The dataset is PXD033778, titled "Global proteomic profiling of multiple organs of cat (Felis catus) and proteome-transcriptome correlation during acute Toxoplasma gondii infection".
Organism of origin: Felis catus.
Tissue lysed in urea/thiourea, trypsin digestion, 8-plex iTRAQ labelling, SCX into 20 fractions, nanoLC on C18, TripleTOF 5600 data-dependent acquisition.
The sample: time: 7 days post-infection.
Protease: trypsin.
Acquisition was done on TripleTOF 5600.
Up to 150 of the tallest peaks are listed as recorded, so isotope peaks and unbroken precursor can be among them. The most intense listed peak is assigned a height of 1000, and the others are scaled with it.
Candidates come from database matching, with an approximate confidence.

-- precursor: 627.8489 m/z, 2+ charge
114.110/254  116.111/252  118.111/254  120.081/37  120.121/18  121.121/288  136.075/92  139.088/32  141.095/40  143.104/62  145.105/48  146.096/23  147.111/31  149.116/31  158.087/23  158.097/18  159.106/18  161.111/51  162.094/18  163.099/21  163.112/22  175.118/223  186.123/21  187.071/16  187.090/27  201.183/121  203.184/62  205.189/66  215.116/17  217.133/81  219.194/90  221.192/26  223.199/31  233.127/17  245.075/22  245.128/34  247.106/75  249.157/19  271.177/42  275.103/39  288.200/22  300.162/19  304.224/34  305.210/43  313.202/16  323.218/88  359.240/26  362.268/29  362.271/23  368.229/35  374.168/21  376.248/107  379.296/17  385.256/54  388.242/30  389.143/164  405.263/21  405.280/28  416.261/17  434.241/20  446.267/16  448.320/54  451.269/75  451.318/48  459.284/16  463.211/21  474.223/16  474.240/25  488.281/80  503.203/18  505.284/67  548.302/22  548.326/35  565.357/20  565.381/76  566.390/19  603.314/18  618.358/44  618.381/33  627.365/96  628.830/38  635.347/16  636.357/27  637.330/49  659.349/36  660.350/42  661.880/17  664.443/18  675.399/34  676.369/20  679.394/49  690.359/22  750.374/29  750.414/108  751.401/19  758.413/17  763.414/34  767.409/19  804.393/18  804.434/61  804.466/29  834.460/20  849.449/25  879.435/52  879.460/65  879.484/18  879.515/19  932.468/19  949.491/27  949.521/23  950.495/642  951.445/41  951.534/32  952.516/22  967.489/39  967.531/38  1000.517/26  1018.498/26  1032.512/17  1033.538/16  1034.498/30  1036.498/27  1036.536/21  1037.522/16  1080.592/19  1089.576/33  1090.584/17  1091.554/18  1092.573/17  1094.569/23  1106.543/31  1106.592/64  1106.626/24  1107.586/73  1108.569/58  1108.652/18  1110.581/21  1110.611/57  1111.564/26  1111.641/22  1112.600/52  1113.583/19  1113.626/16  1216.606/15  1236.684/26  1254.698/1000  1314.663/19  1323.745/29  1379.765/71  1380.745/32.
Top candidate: (+304.21)-AELGEYIR, probability 0.99
Formula: C49[13C]7H91N14[15N]O17; Theoretical neutral mass: 1253.6923 Da; Bonds covered: 7 of 7; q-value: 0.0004; Protein match: AAA+ ATPase domain-containing protein (DYNC1H1, A0ABI7XU61); Residues: 2512-2519; Taxon: Felis catus; Order not fixed by the main ion series: none
Marked peaks: 175.118 y1, 288.200 y2, 451.269 y3, 637.330 y5, 750.414 y6, 879.460 y7, 376.248 b1, 505.284 b2, 618.381 b3, 675.399 b4, 804.434 b5, 967.489 b6, 1080.592 b7, 271.177 y2-NH3, 434.241 y3-NH3, 949.491 b6-H2O, 1254.698 parent, 136.075 Y immonium, 305.210 tag ion, 114.110 reporter, 116.111 reporter, 118.111 reporter, 120.121 reporter, 121.121 reporter